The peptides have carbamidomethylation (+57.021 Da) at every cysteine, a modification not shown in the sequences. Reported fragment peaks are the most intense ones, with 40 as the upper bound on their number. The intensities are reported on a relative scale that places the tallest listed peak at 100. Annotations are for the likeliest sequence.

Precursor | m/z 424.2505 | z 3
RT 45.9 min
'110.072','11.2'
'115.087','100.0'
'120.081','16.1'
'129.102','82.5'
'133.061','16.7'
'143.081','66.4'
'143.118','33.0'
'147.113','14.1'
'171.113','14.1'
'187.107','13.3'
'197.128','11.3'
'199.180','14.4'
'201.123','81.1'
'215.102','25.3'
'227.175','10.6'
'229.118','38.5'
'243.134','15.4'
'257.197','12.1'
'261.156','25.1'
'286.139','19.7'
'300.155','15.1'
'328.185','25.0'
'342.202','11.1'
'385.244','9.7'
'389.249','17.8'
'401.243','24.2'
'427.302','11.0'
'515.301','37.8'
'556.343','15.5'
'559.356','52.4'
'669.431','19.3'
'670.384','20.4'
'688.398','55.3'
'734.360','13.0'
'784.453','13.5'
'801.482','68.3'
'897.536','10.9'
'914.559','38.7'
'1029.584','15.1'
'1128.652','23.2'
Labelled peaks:
115.087  a_2+
133.061  y_1+
143.081  b_2+
143.118  int. AV-CO
171.113  int. AV
187.107  int. VD-CO
199.180  int. IL-CO
201.123  int. DI-CO
215.102  int. VD
227.175  int. IL
229.118  int. DI
243.134  int. LE
257.197  int. KK
261.156  y_2+
286.139  int. AVD
300.155  int. LEG
328.185  int. VDI
342.202  int. DIL
389.249  y_3+
401.243  y_7++
427.302  int. GLKK
515.301  y_9++
559.356  y_5+
670.384  y_6-H2O+
688.398  y_6+
784.453  y_7-NH3+
801.482  y_7+
897.536  y_8-NH3+
914.559  y_8+
1029.584  y_9+
1128.652  y_10+
Suggested sequence: AAVDILEGLKKN, probability 99%
Formula: C56H99N15O18; Theoretical neutral mass: 1269.7293 Da; Intensity explained: 83%; Backbone bonds with an ion: 9 of 11; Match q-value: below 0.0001; Protein match: Glucose-methanol-choline oxidoreductase N-terminal domain-containing protein (SMACR_05626, A0A8S8ZNN4)

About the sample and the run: Source organism: Sordaria macrospora. Sample details: strain: R19027 (wild type); genotype: wild type; genome: PRJNA391581; material: mycelium; time: 7 days; medium: BMM liquid medium; method: trypsin digestion, pH 8. The digestion used trypsin.